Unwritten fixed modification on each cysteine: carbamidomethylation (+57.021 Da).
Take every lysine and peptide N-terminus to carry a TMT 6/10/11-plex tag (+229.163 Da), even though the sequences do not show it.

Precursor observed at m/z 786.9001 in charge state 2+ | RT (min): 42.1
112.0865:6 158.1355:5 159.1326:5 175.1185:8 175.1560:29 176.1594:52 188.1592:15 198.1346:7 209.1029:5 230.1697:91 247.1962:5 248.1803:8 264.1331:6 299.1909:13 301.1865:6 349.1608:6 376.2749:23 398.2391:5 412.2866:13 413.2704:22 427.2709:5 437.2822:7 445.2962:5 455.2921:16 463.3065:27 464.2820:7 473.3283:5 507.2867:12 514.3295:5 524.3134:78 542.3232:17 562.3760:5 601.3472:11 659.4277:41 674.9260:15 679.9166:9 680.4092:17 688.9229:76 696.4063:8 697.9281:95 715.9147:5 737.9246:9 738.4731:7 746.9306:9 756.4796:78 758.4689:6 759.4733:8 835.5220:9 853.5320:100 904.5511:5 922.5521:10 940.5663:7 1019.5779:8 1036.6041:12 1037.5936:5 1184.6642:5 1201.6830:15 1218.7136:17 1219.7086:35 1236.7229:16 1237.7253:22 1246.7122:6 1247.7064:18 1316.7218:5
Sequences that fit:
#1 S[+79.9663]RS[+79.9663]PPPVSK: very strong, 99%
PTMs: phosphorylation on S1 and phosphorylation on S3
Molecular formula: C57[13C]8H113N15[15N]2O23P2
Monoisotopic mass: 1571.7880 Da
Mass error: -1.5 ppm
Explained intensity: 35%
Bond coverage: 6 of 8
Protein match: Serine/arginine-rich splicing factor 2 (SRSF2, Q01130)
Residues: 189-197
Neutral mass: 1571.786 Da
Order taken from the database: S1-S3
Annotated peaks: 853.53 = y6; 230.17 = intact tag; 756.48 = y5; 659.43 = y4; 463.31 = y2; 376.27 = y1; 455.29 = b2-H3PO4; 922.55 = y7-H3PO4; 835.52 = y6-H2O; 738.47 = y5-H2O; 112.09 = imm. R-NH3; 445.30 = y2-H2O; 427.27 = y6++; 562.38 = y3

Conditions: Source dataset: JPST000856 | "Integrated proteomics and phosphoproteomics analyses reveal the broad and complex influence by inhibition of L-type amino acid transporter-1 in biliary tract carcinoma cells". Organism: Homo sapiens. Sample details: strain: KKU-100; material: biliary tract cancer cells; extract: IMAC phosphopeptide enrichment. The digest was prepared with trypsin. Acquisition instrument: Q Exactive.